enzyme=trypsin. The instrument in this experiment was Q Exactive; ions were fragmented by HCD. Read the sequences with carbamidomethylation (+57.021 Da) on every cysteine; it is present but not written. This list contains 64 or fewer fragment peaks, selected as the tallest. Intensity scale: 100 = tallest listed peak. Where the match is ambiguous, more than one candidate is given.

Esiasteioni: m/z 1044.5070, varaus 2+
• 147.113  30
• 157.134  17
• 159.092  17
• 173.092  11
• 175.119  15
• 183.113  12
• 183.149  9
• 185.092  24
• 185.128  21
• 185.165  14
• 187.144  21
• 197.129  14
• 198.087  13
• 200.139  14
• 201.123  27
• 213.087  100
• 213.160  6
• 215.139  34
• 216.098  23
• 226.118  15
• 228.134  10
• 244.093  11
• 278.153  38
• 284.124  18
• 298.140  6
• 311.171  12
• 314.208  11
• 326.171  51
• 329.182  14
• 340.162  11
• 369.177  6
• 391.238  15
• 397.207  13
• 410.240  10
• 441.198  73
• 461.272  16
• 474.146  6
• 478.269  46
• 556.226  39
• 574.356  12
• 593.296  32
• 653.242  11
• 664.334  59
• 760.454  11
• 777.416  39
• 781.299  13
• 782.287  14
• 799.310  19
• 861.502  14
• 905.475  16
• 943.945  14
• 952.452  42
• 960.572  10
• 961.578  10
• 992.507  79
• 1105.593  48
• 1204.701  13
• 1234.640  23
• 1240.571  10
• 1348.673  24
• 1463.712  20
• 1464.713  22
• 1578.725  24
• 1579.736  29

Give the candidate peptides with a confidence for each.
IAPDLDDNELSQIADSLMK [90%]

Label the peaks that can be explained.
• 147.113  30 [y1]
• 157.134  17 [a2]
• 159.092  17 [unknown]
• 173.092  11 [unknown]
• 175.119  15 [unknown]
• 183.113  12 [internal-LS-H2O]
• 183.149  9 [unknown]
• 185.092  24 [internal-PD-CO]
• 185.128  21 [b2]
• 185.165  14 [unknown]
• 187.144  21 [unknown]
• 197.129  14 [unknown]
• 198.087  13 [internal-SQ-H2O]
• 200.139  14 [unknown]
• 201.123  27 [internal-LS]
• 213.087  100 [internal-PD]
• 213.160  6 [unknown]
• 215.139  34 [unknown]
• 216.098  23 [internal-SQ]
• 226.118  15 [unknown]
• 228.134  10 [unknown]
• 244.093  11 [internal-NE]
• 278.153  38 [y2]
• 284.124  18 [internal-APD]
• 298.140  6 [unknown]
• 311.171  12 [internal-LSQ-H2O]
• 314.208  11 [unknown]
• 326.171  51 [internal-PDL]
• 329.182  14 [internal-LSQ]
• 340.162  11 [unknown]
• 369.177  6 [unknown]
• 391.238  15 [y3]
• 397.207  13 [b4]
• 410.240  10 [unknown]
• 441.198  73 [internal-PDLD]
• 461.272  16 [unknown]
• 474.146  6 [internal-DDNE]
• 478.269  46 [y4]
• 556.226  39 [internal-PDLDD]
• 574.356  12 [unknown]
• 593.296  32 [y5]
• 653.242  11 [unknown]
• 664.334  59 [y6]
• 760.454  11 [unknown]
• 777.416  39 [y7]
• 781.299  13 [unknown]
• 782.287  14 [unknown]
• 799.310  19 [unknown]
• 861.502  14 [unknown]
• 905.475  16 [y8]
• 943.945  14 [y17-NH3^2]
• 952.452  42 [y17^2]
• 960.572  10 [unknown]
• 961.578  10 [unknown]
• 992.507  79 [y9]
• 1105.593  48 [y10]
• 1204.701  13 [unknown]
• 1234.640  23 [y11]
• 1240.571  10 [unknown]
• 1348.673  24 [y12]
• 1463.712  20 [y13]
• 1464.713  22 [y13 isotope]
• 1578.725  24 [y14]
• 1579.736  29 [y14 isotope]

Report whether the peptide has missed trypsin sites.
No.

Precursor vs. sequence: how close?
Referenced to the computed m/z of 1044.5119, the error is -4.7 ppm.

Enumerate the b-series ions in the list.
b2 and b4.

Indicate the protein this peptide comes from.
Dihydroorotate dehydrogenase (quinone) (pyrD, B6ELD1), residues 218 to 236.